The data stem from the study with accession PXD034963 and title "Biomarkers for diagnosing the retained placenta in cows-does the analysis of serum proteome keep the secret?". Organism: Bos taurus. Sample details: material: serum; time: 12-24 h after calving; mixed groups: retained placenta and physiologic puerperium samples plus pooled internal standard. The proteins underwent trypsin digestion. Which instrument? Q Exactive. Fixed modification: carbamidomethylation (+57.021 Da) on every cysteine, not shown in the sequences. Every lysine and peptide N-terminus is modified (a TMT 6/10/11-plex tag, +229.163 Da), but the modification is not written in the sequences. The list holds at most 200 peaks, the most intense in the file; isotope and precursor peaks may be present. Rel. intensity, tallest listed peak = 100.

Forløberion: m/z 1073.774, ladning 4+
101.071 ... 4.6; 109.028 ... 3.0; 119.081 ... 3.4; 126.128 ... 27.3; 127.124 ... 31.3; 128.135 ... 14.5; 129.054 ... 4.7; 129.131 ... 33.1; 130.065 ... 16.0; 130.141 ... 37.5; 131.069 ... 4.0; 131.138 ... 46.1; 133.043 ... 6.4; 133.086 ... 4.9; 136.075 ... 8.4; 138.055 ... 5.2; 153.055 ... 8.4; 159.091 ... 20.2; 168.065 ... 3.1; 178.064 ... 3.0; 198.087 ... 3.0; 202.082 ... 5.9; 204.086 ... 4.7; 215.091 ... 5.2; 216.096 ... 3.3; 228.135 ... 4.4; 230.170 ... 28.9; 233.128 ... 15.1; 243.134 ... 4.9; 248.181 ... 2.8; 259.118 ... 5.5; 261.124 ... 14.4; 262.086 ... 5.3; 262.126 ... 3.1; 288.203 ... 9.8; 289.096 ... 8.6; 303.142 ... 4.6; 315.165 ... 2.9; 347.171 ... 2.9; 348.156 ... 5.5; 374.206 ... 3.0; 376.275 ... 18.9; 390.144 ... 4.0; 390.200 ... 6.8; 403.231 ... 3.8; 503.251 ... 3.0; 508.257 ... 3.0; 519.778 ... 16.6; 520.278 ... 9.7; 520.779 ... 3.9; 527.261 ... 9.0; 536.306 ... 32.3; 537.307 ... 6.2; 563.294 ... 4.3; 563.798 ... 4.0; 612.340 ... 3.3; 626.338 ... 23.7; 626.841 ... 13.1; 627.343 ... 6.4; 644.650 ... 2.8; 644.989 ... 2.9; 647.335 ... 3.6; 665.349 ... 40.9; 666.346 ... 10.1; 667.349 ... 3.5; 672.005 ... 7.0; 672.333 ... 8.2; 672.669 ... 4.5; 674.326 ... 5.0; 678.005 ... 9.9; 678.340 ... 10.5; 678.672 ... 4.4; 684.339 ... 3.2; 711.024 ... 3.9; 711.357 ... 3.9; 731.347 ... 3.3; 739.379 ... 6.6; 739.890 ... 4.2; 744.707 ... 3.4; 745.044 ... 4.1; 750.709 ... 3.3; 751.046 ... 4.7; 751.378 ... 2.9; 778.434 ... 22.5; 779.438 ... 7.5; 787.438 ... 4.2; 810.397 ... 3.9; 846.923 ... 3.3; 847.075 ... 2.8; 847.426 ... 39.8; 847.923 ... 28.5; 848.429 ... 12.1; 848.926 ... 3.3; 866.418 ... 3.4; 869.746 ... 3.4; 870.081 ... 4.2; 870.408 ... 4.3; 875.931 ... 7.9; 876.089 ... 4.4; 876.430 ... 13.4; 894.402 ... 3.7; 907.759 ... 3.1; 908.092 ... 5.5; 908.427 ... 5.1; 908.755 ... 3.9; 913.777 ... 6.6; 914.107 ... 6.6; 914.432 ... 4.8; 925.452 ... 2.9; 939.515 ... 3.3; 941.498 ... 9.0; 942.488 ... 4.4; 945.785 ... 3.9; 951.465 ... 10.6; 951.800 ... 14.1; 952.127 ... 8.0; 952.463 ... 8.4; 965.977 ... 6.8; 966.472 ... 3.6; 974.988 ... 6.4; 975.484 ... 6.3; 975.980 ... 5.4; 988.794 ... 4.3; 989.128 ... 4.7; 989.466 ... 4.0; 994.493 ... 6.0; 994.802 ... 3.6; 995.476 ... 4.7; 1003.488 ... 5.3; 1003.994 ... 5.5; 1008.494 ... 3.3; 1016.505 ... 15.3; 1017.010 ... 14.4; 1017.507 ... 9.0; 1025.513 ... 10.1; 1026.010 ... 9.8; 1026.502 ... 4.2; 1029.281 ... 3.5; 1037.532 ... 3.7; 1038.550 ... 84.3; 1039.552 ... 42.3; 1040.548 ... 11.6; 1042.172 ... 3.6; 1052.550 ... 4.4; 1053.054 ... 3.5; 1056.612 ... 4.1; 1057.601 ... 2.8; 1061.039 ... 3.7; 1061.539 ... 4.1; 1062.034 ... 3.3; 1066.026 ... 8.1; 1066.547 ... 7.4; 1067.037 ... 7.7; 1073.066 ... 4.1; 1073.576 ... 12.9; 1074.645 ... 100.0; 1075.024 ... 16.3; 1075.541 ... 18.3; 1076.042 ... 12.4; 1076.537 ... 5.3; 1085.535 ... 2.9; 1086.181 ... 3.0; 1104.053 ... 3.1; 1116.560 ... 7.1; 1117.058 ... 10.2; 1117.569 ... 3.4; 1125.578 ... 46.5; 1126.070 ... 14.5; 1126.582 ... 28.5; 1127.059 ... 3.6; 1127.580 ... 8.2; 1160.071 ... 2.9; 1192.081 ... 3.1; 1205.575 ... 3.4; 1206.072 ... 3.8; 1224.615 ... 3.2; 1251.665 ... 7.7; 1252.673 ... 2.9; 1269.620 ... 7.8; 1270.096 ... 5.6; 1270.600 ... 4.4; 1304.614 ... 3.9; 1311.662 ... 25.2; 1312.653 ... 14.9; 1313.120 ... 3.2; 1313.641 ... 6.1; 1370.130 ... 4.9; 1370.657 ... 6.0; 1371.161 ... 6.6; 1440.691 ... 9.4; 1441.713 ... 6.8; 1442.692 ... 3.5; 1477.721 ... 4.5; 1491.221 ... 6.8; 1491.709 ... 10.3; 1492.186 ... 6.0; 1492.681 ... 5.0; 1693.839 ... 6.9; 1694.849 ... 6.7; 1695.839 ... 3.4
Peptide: CHFGYKPETDGPTTVTCQSNLEWSPYIECK (99%)
Formula: C181[13C]12H290N43[15N]3O58S3
Backbone bonds with an ion: 25 of 29
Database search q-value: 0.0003
Protein match: C4b-binding protein alpha chain (C4BPA, Q28065)
Location: 334-363
Protein's organism: Bos taurus
Precursor neutral mass: 4291.067 Da
Order taken from the database: P7-E8, T9-D10, P12-T13, V15-T16
What each peak is: 101.071 immonium Q | 126.128 tag reporter | 127.124 tag reporter | 128.135 tag reporter | 129.131 tag reporter | 130.141 tag reporter | 131.138 tag reporter | 133.043 immonium C(cam) | 136.075 immonium Y | 159.091 immonium W | 198.087 internal QS-H2O | 202.082 internal SN | 216.096 internal QS | 228.135 internal NL | 230.170 tag ion | 233.128 internal PY-CO | 243.134 internal LE | 261.124 internal PY | 262.086 internal TC | 262.126 internal PY 13C | 289.096 internal CQ | 315.165 internal SNL | 348.156 internal SPY | 374.206 internal PYI | 376.275 y1 | 390.144 internal TCQ | 390.200 b1 | 503.251 internal PYIE | 519.778 y6^2+ | 520.278 y6^2+ 13C | 520.779 y6^2+ 13C2 | 527.261 b2 | 536.306 y2 | 537.307 y2 13C | 563.294 y7^2+ | 563.798 y7^2+ 13C | 626.338 b6^2+ | 626.841 b6^2+ 13C | 627.343 b6^2+ 13C2 | 647.335 y3-H2O | 665.349 y3 | 666.346 y3 13C | 667.349 y3 13C2 | 674.326 b3 | 731.347 b4 | 739.379 b8^2+ | 750.709 b16^3+ | 751.046 b16^3+ 13C | 751.378 b16^3+ 13C2 | 778.434 y4 | 779.438 y4 13C | 847.426 b10^2+ | 847.923 b10^2+ 13C | 848.429 b10^2+ 13C2 | 848.926 b10^2+ 13C3 | 866.418 a5 | 875.931 b11^2+ | 876.430 b11^2+ 13C | 894.402 b5 | 913.777 b20^3+ | 914.107 b20^3+ 13C | 941.498 y5 | 951.465 b21^3+ | 951.800 b21^3+ 13C | 952.127 b21^3+ 13C2 | 952.463 b21^3+ 13C3 | 965.977 b13-H2O^2+ | 966.472 b13-H2O^2+ 13C | 974.988 b13^2+ | 975.484 b13^2+ 13C | 975.980 b13^2+ 13C2 | 994.493 b22^3+ | 1016.505 b14-H2O^2+ | 1017.010 b14-H2O^2+ 13C | 1017.507 b14-H2O^2+ 13C2 | 1025.513 b14^2+ | 1026.010 b14^2+ 13C | 1038.550 y6 | 1039.552 y6 13C | 1040.548 y6 13C2 | 1066.026 b15-H2O^2+ | 1066.547 b15-NH3^2+ | 1085.535 b24^3+ | 1116.560 b16-H2O^2+ | 1117.058 b16-H2O^2+ 13C | 1117.569 b16-H2O^2+ 13C2 | 1125.578 y7 | 1126.582 y7 13C | 1127.580 y7 13C2 | 1205.575 b17^2+ | 1206.072 b17^2+ 13C | 1251.665 b6 | 1252.673 b6 13C | 1269.620 b18^2+ | 1304.614 b19-NH3^2+ | 1311.662 y8 | 1313.120 b19^2+ | 1370.130 b20^2+ | 1440.691 y9 | 1491.221 b22^2+ | 1693.839 b10 | 1694.849 b10 13C | 1695.839 b10 13C2